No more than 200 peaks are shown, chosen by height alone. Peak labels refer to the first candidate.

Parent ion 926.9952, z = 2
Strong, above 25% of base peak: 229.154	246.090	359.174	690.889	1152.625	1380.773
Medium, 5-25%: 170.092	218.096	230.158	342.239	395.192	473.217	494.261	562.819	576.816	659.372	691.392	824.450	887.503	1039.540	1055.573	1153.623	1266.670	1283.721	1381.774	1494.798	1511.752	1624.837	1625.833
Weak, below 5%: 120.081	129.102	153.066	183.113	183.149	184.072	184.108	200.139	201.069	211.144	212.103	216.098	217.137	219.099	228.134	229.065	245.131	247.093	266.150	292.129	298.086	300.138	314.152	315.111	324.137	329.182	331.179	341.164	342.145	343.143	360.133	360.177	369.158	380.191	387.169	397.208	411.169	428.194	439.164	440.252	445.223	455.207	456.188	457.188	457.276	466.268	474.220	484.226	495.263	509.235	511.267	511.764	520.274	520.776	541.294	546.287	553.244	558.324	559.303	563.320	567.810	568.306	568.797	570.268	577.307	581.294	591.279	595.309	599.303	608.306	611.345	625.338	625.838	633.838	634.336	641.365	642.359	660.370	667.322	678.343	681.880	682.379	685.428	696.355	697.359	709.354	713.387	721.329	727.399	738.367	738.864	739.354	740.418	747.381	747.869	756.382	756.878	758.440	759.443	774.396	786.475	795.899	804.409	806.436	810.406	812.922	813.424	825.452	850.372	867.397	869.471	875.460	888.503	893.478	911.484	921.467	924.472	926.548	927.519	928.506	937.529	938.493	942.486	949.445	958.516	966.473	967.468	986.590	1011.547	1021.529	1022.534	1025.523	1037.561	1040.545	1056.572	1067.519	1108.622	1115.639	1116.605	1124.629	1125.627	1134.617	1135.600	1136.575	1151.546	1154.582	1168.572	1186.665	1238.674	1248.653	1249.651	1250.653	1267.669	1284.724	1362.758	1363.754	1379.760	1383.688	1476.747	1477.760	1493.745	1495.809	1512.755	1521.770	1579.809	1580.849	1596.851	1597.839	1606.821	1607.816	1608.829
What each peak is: 229.154 y_2, 342.239 y_3, 685.428 y_6, 786.475 y_7, 986.590 y_9, 1115.639 y_10, 558.324 y_10^2+, 1186.665 y_11, 1283.721 y_12, 642.359 y_12^2+, 1380.773 y_13, 690.889 y_13^2+, 1494.798 y_14, 246.090 b_2, 359.174 b_3, 473.217 b_4, 570.268 b_5, 667.322 b_6, 738.367 b_7, 867.397 b_8, 966.473 b_9, 1067.519 b_10, 1168.572 b_11, 1383.688 b_13, 1511.752 b_14, 756.382 b_14^2+, 1624.837 b_15, 812.922 b_15^2+, 211.144 y_2-H2O, 1362.758 y_13-H2O, 681.880 y_13-H2O^2+, 682.379 y_13-NH3^2+, 229.065 b_2-NH3, 341.164 b_3-H2O, 342.145 b_3-NH3, 455.207 b_4-H2O, 456.188 b_4-NH3, 553.244 b_5-NH3, 721.329 b_7-NH3, 850.372 b_8-NH3, 949.445 b_9-NH3, 1151.546 b_11-NH3, 1493.745 b_14-H2O, 747.381 b_14-H2O^2+, 747.869 b_14-NH3^2+, 1606.821 b_15-H2O, 1607.816 b_15-NH3, 804.409 b_15-NH3^2+, 218.096 a_2, 331.179 a_3, 445.223 a_4, 1596.851 a_15, 184.108 int NP-CO, 200.139 int LN-CO, 212.103 int NP, 216.098 int SQ, 217.137 int ML-CO, 228.134 int LN, 245.131 int ML, 266.150 int PPA, 329.182 int SQI, 380.191 int NPPA, 395.192 int PPAE, 397.208 int PAEV, 457.276 int KSQI, 494.261 int PPAEV, 595.309 int PPAEVT, 599.303 int PAEVTT, 219.099 a_2 isotope, 230.158 y_2 isotope, 247.093 b_2 isotope, 360.177 b_3 isotope, 457.188 b_4-NH3 isotope, 474.220 b_4 isotope, 495.263 int PPAEV isotope, 691.392 y_13^2+ isotope, 756.878 b_14^2+ isotope, 813.424 b_15^2+ isotope, 967.468 b_9 isotope, 1284.724 y_12 isotope, 1363.754 y_13-H2O isotope, 1381.774 y_13 isotope, 1495.809 y_14 isotope, 1512.755 b_14 isotope, 1608.829 b_15-NH3 isotope, 1625.833 b_15 isotope
Possible sequences:
1) NMLNPPAEVTTKSQIPL [99%]
Modifications: none | Elemental formula: C81H137N21O26S | Theoretical neutral mass: 1851.9764 Da | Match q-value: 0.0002 | Source protein: X-ray repair cross-complementing protein 5 (XRCC5, P13010) | Organism: Homo sapiens

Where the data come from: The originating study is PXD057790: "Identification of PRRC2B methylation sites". Species: Homo sapiens. Experimental condition: strain: HEK 293T; extract: chymotrypsin digest. Enzymatic digestion was performed using chymotrypsin. Instrument: Q Exactive (fragmentation by HCD).